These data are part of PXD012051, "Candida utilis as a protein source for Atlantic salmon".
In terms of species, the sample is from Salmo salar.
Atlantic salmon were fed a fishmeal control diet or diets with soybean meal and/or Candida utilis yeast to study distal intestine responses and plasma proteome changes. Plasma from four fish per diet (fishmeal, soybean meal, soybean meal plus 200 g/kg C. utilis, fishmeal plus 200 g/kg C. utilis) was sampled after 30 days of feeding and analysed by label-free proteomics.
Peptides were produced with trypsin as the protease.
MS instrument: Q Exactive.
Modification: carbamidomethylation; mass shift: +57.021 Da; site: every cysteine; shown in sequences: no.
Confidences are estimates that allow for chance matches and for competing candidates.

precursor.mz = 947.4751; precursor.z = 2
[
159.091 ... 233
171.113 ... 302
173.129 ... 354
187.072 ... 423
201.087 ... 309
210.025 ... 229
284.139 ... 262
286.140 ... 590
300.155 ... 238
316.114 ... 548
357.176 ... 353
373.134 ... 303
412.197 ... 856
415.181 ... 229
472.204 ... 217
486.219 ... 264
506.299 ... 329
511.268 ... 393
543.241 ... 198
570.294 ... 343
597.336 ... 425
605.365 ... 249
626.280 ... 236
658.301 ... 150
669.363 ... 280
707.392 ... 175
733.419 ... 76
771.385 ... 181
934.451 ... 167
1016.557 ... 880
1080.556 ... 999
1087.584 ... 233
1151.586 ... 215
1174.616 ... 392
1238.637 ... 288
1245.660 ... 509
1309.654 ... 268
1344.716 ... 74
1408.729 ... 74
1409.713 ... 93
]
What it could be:
1. GIDAEVASAPWQVM[Oxidation]LYK (confident, 99%)
Formula: C86H132N20O26S; Precursor mass error: +0.7 ppm; Explained intensity: 66%; Neutral mass: 1892.936 Da
Annotated peaks: 159.091: immonium W | 171.113: b2 | 286.140: b3 | 300.155: int IDA | 316.114: int DAE | 357.176: b4 | 412.197: int PWQ | 415.181: int DAEV | 486.219: b5 | 506.299: y4-CH4SO | 511.268: int PWQV | 570.294: y4 | 605.365: y5-CH4SO | 658.301: int PWQVM[Oxidation] | 669.363: y5 | 733.419: y6-CH4SO | 771.385: int PWQVM[Oxidation]L | 1016.557: y8-CH4SO | 1080.556: y8 | 1151.586: y9 | 1245.660: y11-CH4SO | 1309.654: y11 | 1408.729: y12